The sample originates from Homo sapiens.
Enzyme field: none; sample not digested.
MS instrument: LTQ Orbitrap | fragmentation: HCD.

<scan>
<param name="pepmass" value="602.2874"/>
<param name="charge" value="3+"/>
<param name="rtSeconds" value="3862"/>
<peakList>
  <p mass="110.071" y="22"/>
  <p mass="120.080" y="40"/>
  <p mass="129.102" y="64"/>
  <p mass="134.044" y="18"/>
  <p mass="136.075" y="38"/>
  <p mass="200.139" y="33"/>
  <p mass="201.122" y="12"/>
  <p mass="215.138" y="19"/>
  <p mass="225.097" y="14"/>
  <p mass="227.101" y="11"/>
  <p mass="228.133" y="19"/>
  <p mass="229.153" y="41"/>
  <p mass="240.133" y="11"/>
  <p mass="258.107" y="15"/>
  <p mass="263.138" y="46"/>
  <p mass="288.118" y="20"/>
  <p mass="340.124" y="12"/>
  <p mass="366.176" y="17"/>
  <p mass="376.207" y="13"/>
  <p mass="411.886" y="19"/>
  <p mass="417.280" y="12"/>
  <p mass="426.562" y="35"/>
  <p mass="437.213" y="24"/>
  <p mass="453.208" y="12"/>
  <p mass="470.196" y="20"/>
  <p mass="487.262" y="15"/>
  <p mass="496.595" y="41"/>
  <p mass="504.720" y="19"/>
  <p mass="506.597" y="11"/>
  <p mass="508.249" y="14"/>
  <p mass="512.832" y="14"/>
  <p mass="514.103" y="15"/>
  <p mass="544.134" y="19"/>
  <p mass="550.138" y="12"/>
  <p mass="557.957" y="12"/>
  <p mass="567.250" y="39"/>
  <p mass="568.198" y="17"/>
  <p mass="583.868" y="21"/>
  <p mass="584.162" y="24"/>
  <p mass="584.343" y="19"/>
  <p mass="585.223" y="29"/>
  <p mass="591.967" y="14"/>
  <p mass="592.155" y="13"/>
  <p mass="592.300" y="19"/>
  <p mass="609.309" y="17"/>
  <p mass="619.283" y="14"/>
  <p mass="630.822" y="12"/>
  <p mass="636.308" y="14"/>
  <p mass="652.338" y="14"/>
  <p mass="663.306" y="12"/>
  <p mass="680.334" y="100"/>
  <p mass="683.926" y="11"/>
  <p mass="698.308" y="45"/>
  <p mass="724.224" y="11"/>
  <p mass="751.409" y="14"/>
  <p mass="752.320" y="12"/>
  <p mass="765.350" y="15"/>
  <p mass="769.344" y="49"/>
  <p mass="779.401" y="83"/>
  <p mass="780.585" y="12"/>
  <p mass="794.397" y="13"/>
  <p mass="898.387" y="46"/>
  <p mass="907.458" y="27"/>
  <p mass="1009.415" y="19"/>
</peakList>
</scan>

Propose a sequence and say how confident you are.
- NLSHDLVQEAIDHAQD (confidence 0.99)

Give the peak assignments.
134.044 y1 | 470.196 y4 | 585.223 y5 | 698.308 y6 | 769.344 y7 | 898.387 y8 | 228.133 b2 | 567.250 b5 | 680.334 b6 | 779.401 b7 | 907.458 b8 | 568.198 y5-NH3 | 752.320 y7-NH3 | 1009.415 y9-NH3 | 504.720 y9-H2O++ | 663.306 b6-NH3 | 200.139 a2 | 652.338 a6 | 751.409 a7 | 201.122 int LS | 225.097 int SH | 258.107 int QE | 340.124 int SHD | 366.176 int HDL | 437.213 int AIDH | 453.208 int LSHD | 110.071 imm. H